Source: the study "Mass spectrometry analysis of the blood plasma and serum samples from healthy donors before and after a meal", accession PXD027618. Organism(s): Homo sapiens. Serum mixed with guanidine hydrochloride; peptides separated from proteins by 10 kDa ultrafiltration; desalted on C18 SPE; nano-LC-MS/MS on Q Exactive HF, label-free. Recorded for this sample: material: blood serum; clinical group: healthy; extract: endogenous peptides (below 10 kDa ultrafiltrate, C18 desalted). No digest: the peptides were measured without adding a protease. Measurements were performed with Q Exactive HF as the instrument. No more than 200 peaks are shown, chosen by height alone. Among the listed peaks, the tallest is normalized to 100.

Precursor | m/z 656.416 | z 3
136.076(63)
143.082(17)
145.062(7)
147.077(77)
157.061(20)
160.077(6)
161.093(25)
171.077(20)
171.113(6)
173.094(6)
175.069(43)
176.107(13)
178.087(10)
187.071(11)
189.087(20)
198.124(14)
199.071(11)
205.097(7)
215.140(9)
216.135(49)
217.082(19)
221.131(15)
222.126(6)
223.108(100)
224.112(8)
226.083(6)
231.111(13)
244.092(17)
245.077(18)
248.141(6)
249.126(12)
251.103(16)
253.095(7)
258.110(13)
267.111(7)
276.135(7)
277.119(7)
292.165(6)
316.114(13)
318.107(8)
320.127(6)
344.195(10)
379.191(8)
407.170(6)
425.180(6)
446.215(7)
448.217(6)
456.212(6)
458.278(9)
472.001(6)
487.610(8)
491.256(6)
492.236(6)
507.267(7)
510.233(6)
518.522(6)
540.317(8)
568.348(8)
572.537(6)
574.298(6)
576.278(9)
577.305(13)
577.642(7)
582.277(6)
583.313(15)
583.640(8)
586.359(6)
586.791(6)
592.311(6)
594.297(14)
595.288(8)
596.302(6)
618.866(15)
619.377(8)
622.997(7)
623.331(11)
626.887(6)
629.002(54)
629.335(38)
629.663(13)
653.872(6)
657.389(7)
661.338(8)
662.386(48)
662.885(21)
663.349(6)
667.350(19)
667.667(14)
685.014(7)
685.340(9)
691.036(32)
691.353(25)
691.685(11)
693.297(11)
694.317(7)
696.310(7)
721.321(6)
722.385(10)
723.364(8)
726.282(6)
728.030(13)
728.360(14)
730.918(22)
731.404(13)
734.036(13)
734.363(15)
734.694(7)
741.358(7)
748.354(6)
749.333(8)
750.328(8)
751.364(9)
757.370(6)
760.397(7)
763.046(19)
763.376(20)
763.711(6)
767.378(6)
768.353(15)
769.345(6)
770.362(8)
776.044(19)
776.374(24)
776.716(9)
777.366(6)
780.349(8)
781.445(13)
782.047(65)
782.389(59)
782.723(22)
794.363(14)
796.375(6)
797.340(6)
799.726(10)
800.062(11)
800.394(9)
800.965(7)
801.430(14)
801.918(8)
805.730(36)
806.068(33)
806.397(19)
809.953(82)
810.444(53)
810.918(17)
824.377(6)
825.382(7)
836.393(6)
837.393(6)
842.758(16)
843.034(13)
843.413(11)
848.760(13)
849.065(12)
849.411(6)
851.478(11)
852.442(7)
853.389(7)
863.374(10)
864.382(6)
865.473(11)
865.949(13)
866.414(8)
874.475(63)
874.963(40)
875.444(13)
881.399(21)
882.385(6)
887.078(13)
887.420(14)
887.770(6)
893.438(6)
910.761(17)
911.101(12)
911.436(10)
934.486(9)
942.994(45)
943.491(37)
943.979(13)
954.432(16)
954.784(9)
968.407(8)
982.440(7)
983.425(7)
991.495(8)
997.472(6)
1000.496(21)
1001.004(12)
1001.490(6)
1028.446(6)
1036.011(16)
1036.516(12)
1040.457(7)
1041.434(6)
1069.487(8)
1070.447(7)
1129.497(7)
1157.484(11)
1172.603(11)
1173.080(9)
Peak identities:
| m/z | ion |
|---|---|
| 849.07 | y14^2 |
| 143.08 | b2 +AA |
| 540.32 | b7 |
Candidate: AAGAVAVFLILRIWVVLR (prob. 60%)
Neutral mass: 1966.226 Da